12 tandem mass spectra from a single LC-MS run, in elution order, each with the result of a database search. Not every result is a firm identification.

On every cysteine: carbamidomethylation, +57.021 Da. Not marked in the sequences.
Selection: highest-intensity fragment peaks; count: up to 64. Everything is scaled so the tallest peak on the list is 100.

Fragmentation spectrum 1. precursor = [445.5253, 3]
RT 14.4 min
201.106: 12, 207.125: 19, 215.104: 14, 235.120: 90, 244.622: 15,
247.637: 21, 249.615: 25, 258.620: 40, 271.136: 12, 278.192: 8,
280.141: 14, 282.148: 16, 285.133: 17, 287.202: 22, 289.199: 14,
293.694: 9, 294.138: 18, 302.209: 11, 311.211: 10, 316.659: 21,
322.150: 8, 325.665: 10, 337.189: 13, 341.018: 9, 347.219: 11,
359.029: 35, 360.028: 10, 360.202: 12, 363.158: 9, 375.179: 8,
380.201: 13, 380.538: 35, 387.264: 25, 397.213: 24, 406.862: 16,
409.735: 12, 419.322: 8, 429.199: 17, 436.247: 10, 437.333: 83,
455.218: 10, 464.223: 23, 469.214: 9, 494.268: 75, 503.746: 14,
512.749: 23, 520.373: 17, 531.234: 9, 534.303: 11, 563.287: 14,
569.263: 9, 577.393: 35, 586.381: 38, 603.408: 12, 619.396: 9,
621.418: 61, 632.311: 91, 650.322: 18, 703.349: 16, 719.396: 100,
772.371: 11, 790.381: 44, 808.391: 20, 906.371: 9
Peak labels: {"y3 +SER(+6)": 397.21, "y4 +P": 494.27, "y4(2+)": 247.64, "y8": 906.37, "b4": 429.20, "b4(2+)": 215.10, "b5(2+) +S": 258.62, "b6(2+) +A": 294.14, "y5-H3PO4": 563.29, "y5-H3PO4(2+)": 282.15, "y6-H3PO4": 650.32, "y6-H3PO4(2+)": 325.67, "y8-H3PO4": 808.39, "b5-H2O(2+)": 249.62, "b6-H2O": 569.26, "b6-H2O(2+)": 285.13, "int(PHS)": 322.15}
Call: GHPHSASS(ph)PSER(+6), 60%

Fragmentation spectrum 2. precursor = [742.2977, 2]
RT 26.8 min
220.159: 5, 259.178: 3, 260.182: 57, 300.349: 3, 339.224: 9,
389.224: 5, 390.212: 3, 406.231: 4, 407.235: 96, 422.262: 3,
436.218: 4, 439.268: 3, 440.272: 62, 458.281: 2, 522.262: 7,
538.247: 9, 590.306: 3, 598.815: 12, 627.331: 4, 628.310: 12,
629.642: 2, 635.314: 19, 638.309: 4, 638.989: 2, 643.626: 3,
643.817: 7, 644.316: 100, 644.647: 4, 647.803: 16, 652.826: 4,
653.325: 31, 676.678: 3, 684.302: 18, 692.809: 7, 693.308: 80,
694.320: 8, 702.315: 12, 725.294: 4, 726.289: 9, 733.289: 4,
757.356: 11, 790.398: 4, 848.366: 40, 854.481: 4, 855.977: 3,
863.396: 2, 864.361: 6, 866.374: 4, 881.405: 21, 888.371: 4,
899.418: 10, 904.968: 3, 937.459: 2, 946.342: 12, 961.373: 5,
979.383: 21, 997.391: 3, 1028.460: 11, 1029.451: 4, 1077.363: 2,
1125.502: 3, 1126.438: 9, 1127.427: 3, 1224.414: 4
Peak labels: {"y3 +PER(+6)": 407.24, "y4 +D": 522.26, "y7 +PCS(ph)": 946.34, "y9 +PT(ph)": 1224.41, "b2 +R(+6)P": 260.18, "b4 +PT(ph)": 538.25, "b8": 1077.36, "y3-H2O": 389.22, "y3-NH3": 390.21, "y7-H3PO4": 848.37, "y9-H3PO4": 1126.44, "b3-H2O": 339.22, "b4-H3PO4": 440.27, "b7-H3PO4": 864.36, "b8-H3PO4": 979.38, "precursor-H3PO4(2+)": 693.31, "precursor-H2O(2+)": 733.29}
Call: R(+6)PPT(ph)PCS(ph)DPER(+6), 60%

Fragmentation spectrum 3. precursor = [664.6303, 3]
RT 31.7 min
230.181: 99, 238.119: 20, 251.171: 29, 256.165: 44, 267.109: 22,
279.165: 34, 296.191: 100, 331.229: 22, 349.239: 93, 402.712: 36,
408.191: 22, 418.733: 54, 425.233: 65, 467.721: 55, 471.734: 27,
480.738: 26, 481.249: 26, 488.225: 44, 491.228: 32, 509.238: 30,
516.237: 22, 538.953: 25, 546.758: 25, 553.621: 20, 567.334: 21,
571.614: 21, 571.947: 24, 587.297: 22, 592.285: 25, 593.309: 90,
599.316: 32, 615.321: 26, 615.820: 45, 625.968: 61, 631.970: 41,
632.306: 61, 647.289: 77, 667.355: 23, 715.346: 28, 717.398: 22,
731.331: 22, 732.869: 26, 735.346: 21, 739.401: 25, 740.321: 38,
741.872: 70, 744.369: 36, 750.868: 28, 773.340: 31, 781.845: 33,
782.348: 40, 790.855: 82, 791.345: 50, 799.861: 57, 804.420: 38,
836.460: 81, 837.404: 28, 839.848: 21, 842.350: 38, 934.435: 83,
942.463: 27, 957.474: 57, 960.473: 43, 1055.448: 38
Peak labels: {"y3 +PK(+4)T": 349.24, "y4 +S(ph)": 516.24, "y6 +SH": 740.32, "y8 +PP": 934.44, "y8(2+)": 467.72, "b2 +YK(+4)": 296.19, "b3 +E": 425.23, "b5 +IE": 667.36, "b6 +H": 804.42, "b6(2+)": 402.71, "y3-H2O": 331.23, "y7-H3PO4": 739.40, "y8-H3PO4": 836.46, "y8-H3PO4(2+)": 418.73, "y13-H3PO4(2+)": 735.35, "y14-H3PO4(2+)": 799.86, "y14-H2O(2+)": 839.85, "b2-NH3": 279.17, "b8-H3PO4": 960.47, "b8-H3PO4(2+)": 480.74, "b13-H3PO4(2+)": 773.34, "precursor-H3PO4(3+)": 631.97, "int(EIEH)": 509.24, "precursor-H3PO4(3+) iso1": 632.31}
Call: YK(+4)EIEHSS(ph)PPSHS(ph)PK(+4)T, 70%; else YK(+4)EIEHS(ph)SPPSHS(ph)PK(+4)T, 25%
Same sequence; the site is what is uncertain.
Protein's organism: Homo sapiens

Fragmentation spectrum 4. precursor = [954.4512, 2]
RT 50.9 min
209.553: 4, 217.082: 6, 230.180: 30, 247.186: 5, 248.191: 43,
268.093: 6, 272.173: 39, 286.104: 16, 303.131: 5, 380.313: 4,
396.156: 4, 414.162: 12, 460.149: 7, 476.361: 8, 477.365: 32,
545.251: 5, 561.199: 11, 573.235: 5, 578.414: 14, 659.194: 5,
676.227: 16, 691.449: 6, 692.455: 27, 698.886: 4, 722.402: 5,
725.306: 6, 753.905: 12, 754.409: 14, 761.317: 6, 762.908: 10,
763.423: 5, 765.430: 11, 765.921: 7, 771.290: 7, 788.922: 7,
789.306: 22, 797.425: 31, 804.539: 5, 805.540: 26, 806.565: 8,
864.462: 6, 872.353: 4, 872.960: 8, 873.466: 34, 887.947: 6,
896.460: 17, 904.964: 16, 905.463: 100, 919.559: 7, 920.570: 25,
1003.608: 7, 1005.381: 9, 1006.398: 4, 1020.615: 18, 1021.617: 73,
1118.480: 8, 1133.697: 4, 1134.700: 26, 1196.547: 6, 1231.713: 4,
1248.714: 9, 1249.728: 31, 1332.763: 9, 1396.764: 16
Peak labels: {"y2 +PK(+4)": 248.19, "y3 +K(+4)": 380.31, "y4 +P": 477.37, "y5 +T": 578.41, "y6 +N": 692.46, "y7 +I": 805.54, "y8 +D": 920.57, "y9 +T": 1021.62, "y10 +I": 1134.70, "y11 +D": 1249.73, "y12 +M(ox)": 1396.76, "y12(2+)": 698.89, "y13(2+) +Q": 762.91, "b2 +SE": 217.08, "y2-H2O": 230.18, "y9-H2O": 1003.61, "y11-H2O": 1231.71, "y12-CH4SO": 1332.76, "y13-H2O(2+)": 753.91, "y13-NH3(2+)": 754.41, "y14-H3PO4(2+)": 797.43, "b3-H3PO4": 286.10, "b4-H3PO4": 414.16, "b5-H3PO4": 561.20, "b6-H3PO4": 676.23, "b7-H3PO4": 789.31, "b9-H3PO4": 1005.38, "b10-H3PO4": 1118.48, "precursor-H3PO4(2+)": 905.46}
Call: SES(ph)QM(ox)DITDINTPK(+4)PK(+4), 99%
Calculated mass: 1906.8835 Da
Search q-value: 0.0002
Protein's organism: Homo sapiens

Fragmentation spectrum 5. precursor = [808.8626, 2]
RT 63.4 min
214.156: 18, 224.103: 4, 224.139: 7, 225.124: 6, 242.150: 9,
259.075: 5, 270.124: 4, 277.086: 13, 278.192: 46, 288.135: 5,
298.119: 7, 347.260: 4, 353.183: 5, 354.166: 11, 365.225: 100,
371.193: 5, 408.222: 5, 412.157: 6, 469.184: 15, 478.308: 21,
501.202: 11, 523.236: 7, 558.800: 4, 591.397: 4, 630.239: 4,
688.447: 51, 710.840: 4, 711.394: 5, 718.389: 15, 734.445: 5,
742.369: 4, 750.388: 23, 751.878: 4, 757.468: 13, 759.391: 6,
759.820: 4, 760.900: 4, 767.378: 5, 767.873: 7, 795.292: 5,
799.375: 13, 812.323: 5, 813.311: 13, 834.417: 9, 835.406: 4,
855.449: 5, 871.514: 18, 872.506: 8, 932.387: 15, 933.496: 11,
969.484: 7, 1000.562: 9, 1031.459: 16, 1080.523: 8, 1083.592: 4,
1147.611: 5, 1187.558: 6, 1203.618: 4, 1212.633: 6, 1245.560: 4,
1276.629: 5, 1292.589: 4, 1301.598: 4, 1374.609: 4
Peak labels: {"y3 +PVK(+4)": 347.26, "y8": 932.39, "y9 +V": 1031.46, "y11 +GV": 1187.56, "y12 +N": 1301.60, "y8-H3PO4": 834.42, "y9-H3PO4": 933.50, "y12-H3PO4": 1203.62, "b2-H2O": 298.12, "b3-H2O": 412.16, "b4-H2O": 469.18, "a2": 288.14}
Call: EWNGVVSESDS(ph)PVK(+4), 50%; else EWNGVVS(ph)ESDSPVK(+4), 25%; else EWNGVVSES(ph)DSPVK(+4), 10%
Same sequence; the site is what is uncertain.
Protein's organism: Homo sapiens

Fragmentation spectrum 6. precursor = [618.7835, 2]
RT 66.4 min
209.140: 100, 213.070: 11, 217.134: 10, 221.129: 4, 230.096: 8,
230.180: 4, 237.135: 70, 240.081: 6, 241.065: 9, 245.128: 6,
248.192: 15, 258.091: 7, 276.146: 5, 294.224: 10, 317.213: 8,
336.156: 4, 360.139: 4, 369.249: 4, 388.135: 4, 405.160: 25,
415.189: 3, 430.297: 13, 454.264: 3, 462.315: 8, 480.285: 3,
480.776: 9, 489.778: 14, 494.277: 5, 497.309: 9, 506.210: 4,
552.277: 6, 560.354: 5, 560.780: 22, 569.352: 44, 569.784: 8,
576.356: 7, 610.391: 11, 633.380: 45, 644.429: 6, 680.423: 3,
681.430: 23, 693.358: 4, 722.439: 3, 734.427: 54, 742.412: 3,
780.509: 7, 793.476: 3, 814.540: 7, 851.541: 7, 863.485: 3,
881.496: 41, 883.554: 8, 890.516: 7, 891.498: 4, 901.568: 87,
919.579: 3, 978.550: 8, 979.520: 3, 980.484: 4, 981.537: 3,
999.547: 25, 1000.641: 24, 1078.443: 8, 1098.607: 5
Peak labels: {"y2 +IR(+6)": 294.22, "b2 +CP": 258.09, "b3 +F": 405.16, "b4 +T": 506.21, "y4-H3PO4": 462.32, "y5-H3PO4": 576.36, "y6-H3PO4": 633.38, "y7-H3PO4": 734.43, "y8-H3PO4": 881.50, "y9-H3PO4": 978.55, "y9-H3PO4(2+)": 489.78, "b2-H2O": 240.08, "a2": 230.10, "precursor-H3PO4(2+)": 569.78}
Call: CPFTGNVS(ph)IR(+6), 99%
Calculated mass: 1235.5465 Da
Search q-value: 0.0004
Protein's organism: Homo sapiens

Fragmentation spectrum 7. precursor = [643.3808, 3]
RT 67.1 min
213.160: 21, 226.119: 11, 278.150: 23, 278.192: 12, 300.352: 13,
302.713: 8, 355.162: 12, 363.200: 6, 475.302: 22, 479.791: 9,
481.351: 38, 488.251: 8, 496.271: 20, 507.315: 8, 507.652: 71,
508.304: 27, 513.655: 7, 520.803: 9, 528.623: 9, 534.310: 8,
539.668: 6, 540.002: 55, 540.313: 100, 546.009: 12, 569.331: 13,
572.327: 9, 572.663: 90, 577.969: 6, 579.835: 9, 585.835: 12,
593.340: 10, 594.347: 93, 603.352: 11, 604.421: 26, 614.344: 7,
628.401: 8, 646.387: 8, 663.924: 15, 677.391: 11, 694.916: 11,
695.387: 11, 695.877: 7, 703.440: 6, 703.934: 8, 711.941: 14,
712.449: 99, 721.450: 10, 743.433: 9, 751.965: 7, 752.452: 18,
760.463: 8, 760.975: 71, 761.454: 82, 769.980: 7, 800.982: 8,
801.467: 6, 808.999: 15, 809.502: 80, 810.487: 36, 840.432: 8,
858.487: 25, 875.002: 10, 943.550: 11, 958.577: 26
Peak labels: {"y4": 481.35, "y11(2+)": 677.39, "y14(3+) +PPA": 540.31, "y15(2+) +P": 858.49, "y15(3+)": 572.66, "b2 +VL": 213.16, "y11-H3PO4(2+)": 628.40, "y12-H3PO4(2+)": 663.92, "y13-H3PO4(2+)": 712.45, "y14-H3PO4(2+)": 760.98, "y15-H3PO4(2+)": 809.50, "int(PAG)": 226.12, "int(PPPA)": 363.20, "int(PAGYV)": 488.25}
Call: VLPPPAGYVPIR(+6)T(ph)PAR(+6)K(+4), 90%
Calculated mass: 1927.1149 Da
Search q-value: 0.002
Protein's organism: Homo sapiens

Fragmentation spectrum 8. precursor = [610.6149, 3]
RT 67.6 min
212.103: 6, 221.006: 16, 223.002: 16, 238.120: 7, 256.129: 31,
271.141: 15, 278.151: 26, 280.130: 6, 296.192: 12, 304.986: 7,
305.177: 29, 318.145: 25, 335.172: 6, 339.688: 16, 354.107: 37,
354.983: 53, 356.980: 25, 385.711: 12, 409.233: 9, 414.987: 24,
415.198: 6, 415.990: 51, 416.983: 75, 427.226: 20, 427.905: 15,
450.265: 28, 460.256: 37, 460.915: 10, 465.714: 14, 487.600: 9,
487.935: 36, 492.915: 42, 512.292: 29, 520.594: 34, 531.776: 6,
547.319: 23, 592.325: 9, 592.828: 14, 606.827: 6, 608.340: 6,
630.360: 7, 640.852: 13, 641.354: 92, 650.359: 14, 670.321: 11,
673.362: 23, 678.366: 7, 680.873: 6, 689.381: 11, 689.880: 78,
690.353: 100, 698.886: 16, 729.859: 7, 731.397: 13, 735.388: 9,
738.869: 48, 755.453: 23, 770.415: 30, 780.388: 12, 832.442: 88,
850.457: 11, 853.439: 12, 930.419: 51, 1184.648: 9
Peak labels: {"y4": 512.29, "y5(2+) +P": 305.18, "y8 +PGS(ph)": 930.42, "y8(2+)": 465.71, "y9(2+) +K(+4)": 531.78, "y13(2+)": 738.87, "y13(3+)": 492.92, "b3 +TAT(ph)": 354.11, "y5-NH3": 592.33, "y6-H3PO4": 678.37, "y6-H3PO4(2+)": 339.69, "y7-H3PO4": 735.39, "y8-H3PO4": 832.44, "y11-H3PO4": 1184.65, "y11-H3PO4(2+)": 592.83, "y12-H3PO4(2+)": 641.35, "y13-H3PO4(2+)": 689.88, "y13-H2O(2+)": 729.86, "y14-H3PO4(2+)": 780.39, "b3-H3PO4": 256.13, "b7-H3PO4": 670.32, "int(YK(+4))": 296.19, "int(PGY)": 318.15, "int(PPGY)": 415.20, "int(PGYK(+4))": 450.27, "int(PPGYK(+4))": 547.32}
Call: TAT(ph)PPGYK(+4)PGS(ph)PPSFR(+6), 75%; else T(ph)ATPPGYK(+4)PGS(ph)PPSFR(+6), 20%
Same sequence; the site is what is uncertain.
Protein's organism: Homo sapiens

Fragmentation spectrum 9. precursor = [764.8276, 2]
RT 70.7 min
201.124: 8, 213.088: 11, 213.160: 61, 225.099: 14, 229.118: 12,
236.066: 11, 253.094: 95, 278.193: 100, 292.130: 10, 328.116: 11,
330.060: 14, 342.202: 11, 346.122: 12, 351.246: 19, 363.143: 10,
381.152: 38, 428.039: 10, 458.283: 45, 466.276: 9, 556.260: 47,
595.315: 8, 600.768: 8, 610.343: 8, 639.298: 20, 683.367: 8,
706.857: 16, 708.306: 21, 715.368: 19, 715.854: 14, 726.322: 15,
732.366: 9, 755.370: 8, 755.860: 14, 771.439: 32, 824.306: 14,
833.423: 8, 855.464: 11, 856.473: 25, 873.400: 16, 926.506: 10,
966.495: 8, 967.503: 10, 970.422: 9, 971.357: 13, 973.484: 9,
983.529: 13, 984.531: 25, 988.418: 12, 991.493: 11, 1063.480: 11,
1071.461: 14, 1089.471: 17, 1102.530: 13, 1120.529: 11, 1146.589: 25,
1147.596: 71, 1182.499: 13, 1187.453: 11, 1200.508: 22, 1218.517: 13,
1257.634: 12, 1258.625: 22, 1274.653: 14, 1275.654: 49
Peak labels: {"y2 +PR(+6)": 278.19, "y4 +PT(ph)": 556.26, "y6 +ST(ph)": 824.31, "y9 +TDF": 1187.45, "b2 +LV": 213.16, "b3 +E": 342.20, "y4-H3PO4": 458.28, "y5-H3PO4": 639.30, "y7-H3PO4": 873.40, "y8-H3PO4": 988.42, "y9-H3PO4": 1089.47, "y10-H3PO4": 1218.52, "int(ETD-H2O)": 328.12, "int(ETD)": 346.12}
Call: LVETDFST(ph)PT(ph)PR(+6), 90%; else LVETDFS(ph)TPT(ph)PR(+6), 10%
Same sequence; the site is what is uncertain.
Calculated mass: 1527.6355 Da
Protein's organism: Homo sapiens

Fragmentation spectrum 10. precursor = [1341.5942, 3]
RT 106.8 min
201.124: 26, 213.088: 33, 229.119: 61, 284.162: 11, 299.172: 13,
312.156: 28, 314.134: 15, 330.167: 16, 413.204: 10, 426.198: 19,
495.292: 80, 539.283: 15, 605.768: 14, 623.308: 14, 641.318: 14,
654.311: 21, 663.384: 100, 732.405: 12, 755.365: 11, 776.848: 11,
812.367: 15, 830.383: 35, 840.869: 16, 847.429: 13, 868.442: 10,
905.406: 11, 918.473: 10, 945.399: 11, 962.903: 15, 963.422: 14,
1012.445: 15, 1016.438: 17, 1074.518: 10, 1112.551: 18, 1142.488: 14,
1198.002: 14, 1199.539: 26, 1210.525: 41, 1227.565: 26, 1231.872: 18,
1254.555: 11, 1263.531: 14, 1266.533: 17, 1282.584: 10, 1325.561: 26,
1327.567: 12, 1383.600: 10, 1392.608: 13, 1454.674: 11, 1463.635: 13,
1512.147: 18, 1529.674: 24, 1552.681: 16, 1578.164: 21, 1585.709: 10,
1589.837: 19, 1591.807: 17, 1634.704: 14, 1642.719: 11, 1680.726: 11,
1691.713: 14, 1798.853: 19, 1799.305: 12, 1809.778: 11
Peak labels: -
Call: not identified

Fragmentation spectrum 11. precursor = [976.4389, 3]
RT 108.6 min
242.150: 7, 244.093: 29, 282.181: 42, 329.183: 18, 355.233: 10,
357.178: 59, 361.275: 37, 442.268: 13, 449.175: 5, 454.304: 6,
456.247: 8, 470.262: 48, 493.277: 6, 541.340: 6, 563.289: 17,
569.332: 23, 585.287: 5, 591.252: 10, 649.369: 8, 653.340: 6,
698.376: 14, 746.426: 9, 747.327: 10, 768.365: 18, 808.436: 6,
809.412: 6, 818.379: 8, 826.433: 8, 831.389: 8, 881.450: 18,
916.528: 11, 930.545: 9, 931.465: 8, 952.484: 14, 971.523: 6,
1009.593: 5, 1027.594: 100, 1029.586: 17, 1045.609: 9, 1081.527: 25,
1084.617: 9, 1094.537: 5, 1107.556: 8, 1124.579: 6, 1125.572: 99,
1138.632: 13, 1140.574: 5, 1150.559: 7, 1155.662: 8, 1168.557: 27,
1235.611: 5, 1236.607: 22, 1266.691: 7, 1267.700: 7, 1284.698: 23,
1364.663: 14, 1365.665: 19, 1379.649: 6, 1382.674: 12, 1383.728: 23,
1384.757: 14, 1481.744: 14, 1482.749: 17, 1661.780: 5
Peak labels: {"y3 +PLK(+4)": 361.28, "y9": 1094.54, "b5": 653.34, "b6 +D": 768.37, "b7 +L": 881.45, "b8 +A": 952.48, "b9 +E": 1081.53, "b10 +S": 1168.56, "b12 +PN": 1379.65, "y15-H3PO4": 1661.78, "y15-H3PO4(2+)": 831.39, "b10-H2O": 1150.56}
Call: R(+6)DDFLDLAESPNAS(ph)DTECSDEIPLK(+4), 50%; else R(+6)DDFLDLAESPNASDT(ph)ECSDEIPLK(+4), 30%; else R(+6)DDFLDLAESPNASDTECS(ph)DEIPLK(+4), 5%
Same sequence; the site is what is uncertain.
Protein's organism: Homo sapiens

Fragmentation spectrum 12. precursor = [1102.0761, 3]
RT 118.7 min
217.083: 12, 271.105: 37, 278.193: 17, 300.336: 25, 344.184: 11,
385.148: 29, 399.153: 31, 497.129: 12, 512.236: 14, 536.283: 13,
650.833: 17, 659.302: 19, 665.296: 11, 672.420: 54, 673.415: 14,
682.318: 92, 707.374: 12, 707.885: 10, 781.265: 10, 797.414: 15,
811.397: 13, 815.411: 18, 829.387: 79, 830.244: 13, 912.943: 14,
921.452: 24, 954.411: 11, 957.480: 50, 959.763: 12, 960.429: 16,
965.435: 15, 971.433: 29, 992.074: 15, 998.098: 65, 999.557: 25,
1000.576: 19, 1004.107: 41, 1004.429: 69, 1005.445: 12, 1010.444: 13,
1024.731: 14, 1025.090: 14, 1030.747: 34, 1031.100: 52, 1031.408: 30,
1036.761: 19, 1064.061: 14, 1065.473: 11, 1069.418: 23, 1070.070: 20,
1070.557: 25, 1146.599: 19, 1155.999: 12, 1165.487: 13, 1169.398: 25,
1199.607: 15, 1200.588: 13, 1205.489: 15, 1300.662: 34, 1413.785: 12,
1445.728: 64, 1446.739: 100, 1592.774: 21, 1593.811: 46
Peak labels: {"y2 +HD": 271.11, "y3 +N": 385.15, "y6 +PSI": 682.32, "y7 +F": 829.39, "y8 +K": 957.48, "y9 +L": 1070.56, "y10 +E": 1199.61, "y11 +T": 1300.66, "y11(2+)": 650.83, "y12(2+) +I": 707.37, "y14(2+) +SE": 815.41, "y16(2+) +PD": 921.45, "b2 +DT": 217.08, "y6-NH3": 665.30, "y16-NH3(2+)": 912.94, "precursor-H3PO4(3+)": 1069.42, "int(EIT)": 344.18}
Call: DTYS(ph)DRS(ph)GS(ph)SS(ph)PDSEITELKFPSINHD, 40%; else DTYS(ph)DRS(ph)GS(ph)S(ph)SPDSEITELKFPSINHD, 10%; else DTY(ph)S(ph)DRS(ph)GSSS(ph)PDSEITELKFPSINHD, 10%; else DTY(ph)S(ph)DRSGS(ph)SS(ph)PDSEITELKFPSINHD, 10%
Same sequence; the site is what is uncertain.

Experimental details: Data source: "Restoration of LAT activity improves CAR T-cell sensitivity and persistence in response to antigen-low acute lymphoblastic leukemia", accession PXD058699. Species: Homo sapiens. Conditions of this sample: strain: Jurkat (CD22BBz CAR clone) co-incubated with NALM6; material: cells; time: 15 min co-incubation; extract: phosphopeptides (TiO2 and Fe-NTA enrichment); fraction: high pH fraction 11. Digestion enzyme: trypsin. Instrument and fragmentation method: Q Exactive HF-X, HCD.